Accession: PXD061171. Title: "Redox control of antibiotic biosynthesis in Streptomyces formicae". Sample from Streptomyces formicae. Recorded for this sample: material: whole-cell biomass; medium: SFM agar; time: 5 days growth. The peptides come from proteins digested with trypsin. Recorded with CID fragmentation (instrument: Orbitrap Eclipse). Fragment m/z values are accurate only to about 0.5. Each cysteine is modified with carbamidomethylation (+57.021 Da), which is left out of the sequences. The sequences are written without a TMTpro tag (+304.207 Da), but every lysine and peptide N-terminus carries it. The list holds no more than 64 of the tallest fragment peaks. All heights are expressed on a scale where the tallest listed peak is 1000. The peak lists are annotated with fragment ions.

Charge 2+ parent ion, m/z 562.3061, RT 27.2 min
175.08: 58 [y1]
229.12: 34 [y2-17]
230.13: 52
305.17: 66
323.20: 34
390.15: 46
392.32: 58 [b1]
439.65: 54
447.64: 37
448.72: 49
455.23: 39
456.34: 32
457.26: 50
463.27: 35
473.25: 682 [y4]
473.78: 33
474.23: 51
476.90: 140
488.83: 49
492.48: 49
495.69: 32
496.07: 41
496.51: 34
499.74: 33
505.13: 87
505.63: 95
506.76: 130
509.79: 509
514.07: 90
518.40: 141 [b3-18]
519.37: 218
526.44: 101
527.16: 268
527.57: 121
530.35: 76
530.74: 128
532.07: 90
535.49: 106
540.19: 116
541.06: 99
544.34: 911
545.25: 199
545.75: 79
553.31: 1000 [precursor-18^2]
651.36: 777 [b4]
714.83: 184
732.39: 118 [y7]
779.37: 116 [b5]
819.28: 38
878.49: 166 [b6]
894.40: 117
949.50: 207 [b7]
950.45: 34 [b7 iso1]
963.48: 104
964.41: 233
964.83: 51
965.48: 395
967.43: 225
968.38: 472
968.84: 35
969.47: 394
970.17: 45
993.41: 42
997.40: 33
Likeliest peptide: SGSDQVAR
Est. probability: 95%
Modifications: only the fixed ones | Monoisotopic mass: 1122.5954 Da | Precursor error: +2.0 ppm | Matched intensity: 33% | Cleavages seen: 5 of 7 | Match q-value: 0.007 | Measured neutral mass: 1122.598 Da